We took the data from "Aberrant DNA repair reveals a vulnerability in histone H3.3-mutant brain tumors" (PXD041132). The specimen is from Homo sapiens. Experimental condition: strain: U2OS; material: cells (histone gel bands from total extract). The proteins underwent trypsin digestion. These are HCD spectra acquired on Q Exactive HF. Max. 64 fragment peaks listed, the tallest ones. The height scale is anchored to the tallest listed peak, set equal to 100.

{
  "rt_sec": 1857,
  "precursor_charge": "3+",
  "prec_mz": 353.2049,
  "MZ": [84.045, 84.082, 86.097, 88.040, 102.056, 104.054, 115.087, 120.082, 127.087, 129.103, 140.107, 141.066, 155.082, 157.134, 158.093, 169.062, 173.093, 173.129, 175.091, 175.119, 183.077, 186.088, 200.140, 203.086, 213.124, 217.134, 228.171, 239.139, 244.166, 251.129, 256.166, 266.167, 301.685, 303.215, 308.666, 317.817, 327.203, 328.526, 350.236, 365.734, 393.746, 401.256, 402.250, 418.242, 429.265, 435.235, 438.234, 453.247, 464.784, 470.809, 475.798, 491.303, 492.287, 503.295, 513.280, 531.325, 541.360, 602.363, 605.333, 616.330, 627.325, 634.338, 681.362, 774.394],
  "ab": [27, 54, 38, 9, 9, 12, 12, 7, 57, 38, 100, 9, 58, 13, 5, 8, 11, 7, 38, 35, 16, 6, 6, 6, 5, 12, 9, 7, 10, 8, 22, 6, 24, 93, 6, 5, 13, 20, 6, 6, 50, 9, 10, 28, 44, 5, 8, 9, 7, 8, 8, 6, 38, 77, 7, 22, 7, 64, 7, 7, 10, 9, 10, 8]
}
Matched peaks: {"175.119": "y1", "303.215": "y2", "418.242": "y3", "531.325": "y4", "266.167": "y4(2+)", "602.363": "y5", "301.685": "y5(2+)", "393.746": "y6(2+)", "429.265": "y7(2+)", "464.784": "y8(2+)", "158.093": "y1-NH3", "183.077": "b2-H2O", "438.234": "b4-H2O", "102.056": "a1", "173.093": "a2", "327.203": "internal-AAK[+56.0262]", "84.045": "Imm-E-H2O", "84.082": "Imm-K-NH3", "86.097": "Imm-L/I", "88.040": "Imm-D"}
ID: EAAK[+56.0262]ALDKR
Confidence: 90%
Modified residues: propionylation on K4; Chemical formula: C45H80N14O15; Monoisotopic mass: 1056.5928 Da; Precursor error: +0.1 ppm; Share of listed intensity explained: 44%; Cleavages seen: 8 of 8; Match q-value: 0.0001; Protein's organism: Homo sapiens